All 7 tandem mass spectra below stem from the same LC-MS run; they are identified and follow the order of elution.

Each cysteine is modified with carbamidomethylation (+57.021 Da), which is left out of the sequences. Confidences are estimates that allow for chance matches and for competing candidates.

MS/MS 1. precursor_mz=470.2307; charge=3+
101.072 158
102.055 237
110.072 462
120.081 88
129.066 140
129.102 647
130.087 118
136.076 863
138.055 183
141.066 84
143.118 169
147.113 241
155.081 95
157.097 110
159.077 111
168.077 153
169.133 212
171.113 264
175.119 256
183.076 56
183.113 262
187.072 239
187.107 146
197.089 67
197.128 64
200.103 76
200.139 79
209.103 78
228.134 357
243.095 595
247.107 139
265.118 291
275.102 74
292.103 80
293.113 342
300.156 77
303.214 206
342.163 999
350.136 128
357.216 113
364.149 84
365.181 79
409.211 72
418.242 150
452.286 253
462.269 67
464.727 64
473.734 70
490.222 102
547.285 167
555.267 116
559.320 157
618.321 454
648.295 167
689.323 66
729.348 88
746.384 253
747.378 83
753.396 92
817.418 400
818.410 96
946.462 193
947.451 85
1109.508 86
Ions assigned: {"y1 +K": 147.11, "y2 +R": 303.21, "y3 +D": 418.24, "y4 +E": 547.29, "y5 +A": 618.32, "y6 +Q": 746.38, "y7 +A": 817.42, "y7^2": 409.21, "y8 +E": 946.46, "y8^2": 473.73, "y9^2 +Y": 555.27, "y11^2 +GE": 648.30, "b2 +LG": 171.11, "b3 +E": 300.16, "y1-H2O": 129.10, "y1-NH3": 130.09, "y6-NH3": 729.35, "y6-NH3^2": 365.18, "y8-H2O^2": 464.73, "a2": 143.12, "int. GEY": 350.14, "int. YEA": 364.15, "immonium Q": 101.07, "immonium E": 102.06, "immonium Y": 136.08}
Call: LGEYEAQAEDRK
Probability: 99%
Modifications: none

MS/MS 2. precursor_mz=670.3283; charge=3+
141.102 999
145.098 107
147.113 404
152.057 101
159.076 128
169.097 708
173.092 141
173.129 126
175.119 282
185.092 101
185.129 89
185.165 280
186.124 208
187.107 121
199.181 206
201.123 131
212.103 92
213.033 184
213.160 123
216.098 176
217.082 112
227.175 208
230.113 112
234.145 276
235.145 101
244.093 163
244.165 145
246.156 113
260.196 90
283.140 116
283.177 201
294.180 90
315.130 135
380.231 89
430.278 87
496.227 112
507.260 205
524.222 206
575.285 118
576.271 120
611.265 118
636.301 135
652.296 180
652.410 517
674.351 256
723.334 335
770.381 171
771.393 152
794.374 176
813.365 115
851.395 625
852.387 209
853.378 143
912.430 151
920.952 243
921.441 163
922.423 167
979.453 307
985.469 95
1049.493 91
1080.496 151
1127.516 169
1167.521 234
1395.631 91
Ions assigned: {"y1 +K": 147.11, "y2 +S": 234.15, "y4 +CI": 507.26, "y5 +E": 636.30, "y6 +S": 723.33, "y7 +A": 794.37, "y8 +G": 851.40, "y9 +A": 922.42, "y10 +G": 979.45, "y11 +T": 1080.50, "y12 +S": 1167.52, "y14 +EV": 1395.63, "y18^2": 920.95, "b2 +AP": 169.10, "a2": 141.10, "int. TG": 159.08, "int. IS-CO": 173.13, "int. GK": 186.12, "int. VS": 187.11, "int. IS": 201.12, "int. TGA-H2O": 212.10, "int. GAS": 216.10, "int. SE": 217.08, "int. TGA": 230.11, "int. PGK": 283.18, "int. PPGK": 380.23, "int. PGKYE": 575.29, "int. PGKYEV": 674.35}
Call: APPGKYEVSTGAGASECISK
Probability: 99%
Modifications: only the fixed ones

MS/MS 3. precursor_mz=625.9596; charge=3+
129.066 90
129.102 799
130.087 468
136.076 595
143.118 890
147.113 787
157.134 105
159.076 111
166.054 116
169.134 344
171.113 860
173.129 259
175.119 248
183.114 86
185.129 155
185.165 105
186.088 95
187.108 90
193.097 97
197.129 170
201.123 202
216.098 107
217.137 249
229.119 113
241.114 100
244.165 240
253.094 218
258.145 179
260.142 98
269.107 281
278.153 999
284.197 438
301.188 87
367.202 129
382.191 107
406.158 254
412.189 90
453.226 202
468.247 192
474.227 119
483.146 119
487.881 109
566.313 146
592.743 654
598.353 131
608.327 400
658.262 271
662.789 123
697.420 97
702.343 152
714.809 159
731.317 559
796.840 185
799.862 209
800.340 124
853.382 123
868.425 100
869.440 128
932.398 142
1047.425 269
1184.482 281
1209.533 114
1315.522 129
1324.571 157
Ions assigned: {"y1 +K": 147.11, "y2 +M": 278.15, "y10": 1209.53, "y11 +D": 1324.57, "y11^2": 662.79, "y12^2 +H": 731.32, "y13^2 +M": 796.84, "y14^2 +L": 853.38, "b2 +AV": 171.11, "b3 +L": 284.20, "b14^2": 799.86, "y1-H2O": 129.10, "y1-NH3": 130.09, "y2-H2O": 260.14, "a2": 143.12, "int. LMH": 382.19, "int. DRTT": 474.23, "int. HDDD": 483.15}
Call: AVLMHDDDLDRTTDMK
Probability: 90%
Modifications: none

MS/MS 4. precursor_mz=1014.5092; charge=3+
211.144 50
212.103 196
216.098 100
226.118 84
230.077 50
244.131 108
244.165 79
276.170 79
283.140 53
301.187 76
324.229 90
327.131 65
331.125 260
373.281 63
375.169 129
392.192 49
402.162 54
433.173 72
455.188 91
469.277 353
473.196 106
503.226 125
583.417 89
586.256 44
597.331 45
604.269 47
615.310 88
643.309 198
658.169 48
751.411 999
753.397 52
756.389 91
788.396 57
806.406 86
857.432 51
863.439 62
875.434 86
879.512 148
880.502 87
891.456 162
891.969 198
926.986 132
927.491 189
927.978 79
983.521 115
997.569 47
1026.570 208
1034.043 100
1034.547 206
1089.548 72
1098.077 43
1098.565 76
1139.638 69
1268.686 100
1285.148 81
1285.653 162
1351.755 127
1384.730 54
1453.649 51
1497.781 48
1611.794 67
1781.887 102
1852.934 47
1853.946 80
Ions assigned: {"y2 +PK": 244.17, "y3 +G": 301.19, "y5 +PA": 469.28, "y7 +GA": 597.33, "y9 +PG": 751.41, "y10 +K": 879.51, "y11 +F": 1026.57, "y12 +I": 1139.64, "y13 +E": 1268.69, "y15 +ND": 1497.78, "y16 +N": 1611.79, "y16^2": 806.41, "y18 +GL": 1781.89, "y18^2": 891.46, "y19 +A": 1852.93, "y19^2": 926.99, "y20^2 +L": 983.52, "y21^2 +T": 1034.04, "y22^2 +Q": 1098.08, "y25^2 +PNY": 1285.15, "b3 +AAT": 244.13, "b5 +ND": 473.20, "y22-NH3^2": 1089.55, "b3-H2O": 226.12, "b5-H2O": 455.19, "int. PN": 212.10, "int. TN": 216.10, "int. ND": 230.08, "int. FK": 276.17, "int. PGGA": 283.14, "int. NDP": 327.13, "int. TND": 331.13, "int. ATND": 402.16, "int. PNYQ": 503.23, "int. PNYQT": 604.27, "y19^2 13C": 927.49, "y21^2 13C": 1034.55, "y25^2 13C": 1285.65, "y19 13C": 1853.95}
Call: AATNDPNYQTLAGLNNDEIFKPGGAPAGPK
Probability: 99%
Modifications: none

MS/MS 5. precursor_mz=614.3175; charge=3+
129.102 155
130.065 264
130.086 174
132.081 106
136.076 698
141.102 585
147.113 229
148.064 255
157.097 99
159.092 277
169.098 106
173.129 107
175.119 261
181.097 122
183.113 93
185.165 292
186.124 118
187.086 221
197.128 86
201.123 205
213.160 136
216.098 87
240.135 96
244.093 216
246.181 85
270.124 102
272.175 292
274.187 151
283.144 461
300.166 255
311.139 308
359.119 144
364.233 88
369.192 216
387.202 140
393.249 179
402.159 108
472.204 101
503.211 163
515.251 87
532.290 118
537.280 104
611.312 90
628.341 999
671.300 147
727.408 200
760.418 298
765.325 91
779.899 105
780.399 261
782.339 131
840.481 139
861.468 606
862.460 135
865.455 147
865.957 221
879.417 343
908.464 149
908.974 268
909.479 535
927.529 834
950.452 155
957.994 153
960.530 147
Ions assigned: {"y1 +K": 147.11, "y2 +V": 246.18, "y7": 760.42, "y8 +T": 861.47, "y9 +V": 960.53, "b2 +FY": 311.14, "b6": 782.34, "y1-H2O": 129.10, "y1-NH3": 130.09, "a2": 283.14, "int. DDQ": 359.12, "int. GSQE": 402.16, "int. LDDQ": 472.20, "immonium Y": 136.08}
Call: FYLDDQVVTGSQEIVK
Probability: 90%
Modifications: none
Apparently also in the isolation window: LWSLVPQEVR (2+), giving y1 175.12, y2 274.19, b3 387.20, y5 628.34, y6 727.41, y8 927.53

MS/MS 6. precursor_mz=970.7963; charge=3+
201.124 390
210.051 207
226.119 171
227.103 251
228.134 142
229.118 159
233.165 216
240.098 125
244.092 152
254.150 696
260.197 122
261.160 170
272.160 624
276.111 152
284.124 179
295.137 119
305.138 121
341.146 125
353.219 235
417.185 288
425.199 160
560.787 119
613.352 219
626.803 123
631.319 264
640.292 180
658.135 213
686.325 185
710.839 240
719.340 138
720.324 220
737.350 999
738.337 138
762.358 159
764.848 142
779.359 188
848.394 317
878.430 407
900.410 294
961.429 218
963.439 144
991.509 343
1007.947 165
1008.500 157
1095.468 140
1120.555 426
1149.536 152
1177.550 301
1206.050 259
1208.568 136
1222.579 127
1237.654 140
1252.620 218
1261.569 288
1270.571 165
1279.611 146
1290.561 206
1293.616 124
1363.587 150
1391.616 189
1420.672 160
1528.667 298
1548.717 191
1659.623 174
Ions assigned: {"y3 +YDK": 425.20, "y5 +NT": 640.29, "y6 +P": 737.35, "y7 +Y": 900.41, "y11": 1290.56, "y12 +T": 1391.62, "y13 +H": 1528.67, "y13^2": 764.85, "y17^2": 1007.95, "y20^2 +PEL": 1177.55, "y21^2 +G": 1206.05, "y22^2 +E": 1270.57, "b3 +AVT": 272.16, "y6-H2O": 719.34, "y6-NH3": 720.32, "y22-H2O^2": 1261.57, "b3-H2O": 254.15, "b4-H2O": 353.22, "int. EGP": 284.12}
Call: AVTVEGPELLNQMHTSAMTYPNTYDK
Probability: 90%
Modifications: none

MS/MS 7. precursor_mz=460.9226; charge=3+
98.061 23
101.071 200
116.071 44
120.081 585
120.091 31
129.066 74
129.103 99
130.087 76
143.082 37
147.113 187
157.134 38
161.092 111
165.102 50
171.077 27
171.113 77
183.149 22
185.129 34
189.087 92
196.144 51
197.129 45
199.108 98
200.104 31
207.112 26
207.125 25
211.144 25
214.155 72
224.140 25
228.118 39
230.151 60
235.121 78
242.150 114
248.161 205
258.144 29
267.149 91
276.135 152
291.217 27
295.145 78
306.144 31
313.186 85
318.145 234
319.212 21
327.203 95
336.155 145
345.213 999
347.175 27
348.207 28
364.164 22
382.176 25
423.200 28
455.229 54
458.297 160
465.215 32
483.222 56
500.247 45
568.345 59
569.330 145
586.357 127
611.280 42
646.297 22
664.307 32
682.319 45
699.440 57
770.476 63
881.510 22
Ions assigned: {"y1 +K": 147.11, "y2 +T": 248.16, "y3 +P": 345.21, "y4 +I": 458.30, "y5 +Q": 586.36, "y6 +L": 699.44, "y7 +A": 770.48, "b2 +TS": 189.09, "b3 +F": 336.16, "b4 +F": 483.22, "b5 +Q": 611.28, "b6 +A": 682.32, "y1-H2O": 129.10, "y1-NH3": 130.09, "y2-H2O": 230.15, "y2-NH3^2": 116.07, "y3-H2O": 327.20, "y5-H2O": 568.35, "y5-NH3": 569.33, "y8-NH3": 881.51, "b2-H2O": 171.08, "b3-H2O": 318.15, "b4-H2O": 465.22, "b6-H2O": 664.31, "a2": 161.09, "a4": 455.23, "int. AL-CO": 157.13, "int. PT-CO": 171.11, "int. IP-CO": 183.15, "int. AL": 185.13, "int. PT": 199.11, "int. QA": 200.10, "int. IP": 211.14, "int. LQ-CO": 214.16, "int. LQ": 242.15, "int. FF-CO": 267.15, "int. FQ": 276.14, "int. FF": 295.15, "int. QAL": 313.19, "int. SFF-H2O": 364.16, "int. SFF": 382.18, "int. FFQ": 423.20, "immonium Q": 101.07, "immonium F": 120.08}
Call: TSFFQALQIPTK
Probability: 99%
Modifications: none

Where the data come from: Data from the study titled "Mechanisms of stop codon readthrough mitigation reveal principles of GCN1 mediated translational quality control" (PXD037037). The study covers Caenorhabditis elegans and Homo sapiens. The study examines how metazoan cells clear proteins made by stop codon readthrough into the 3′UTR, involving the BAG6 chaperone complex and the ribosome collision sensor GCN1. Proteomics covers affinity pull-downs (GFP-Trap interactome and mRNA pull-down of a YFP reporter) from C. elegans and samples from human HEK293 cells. Cleavage enzyme: trypsin. The instrument was Q Exactive HF, and the fragmentation method was HCD.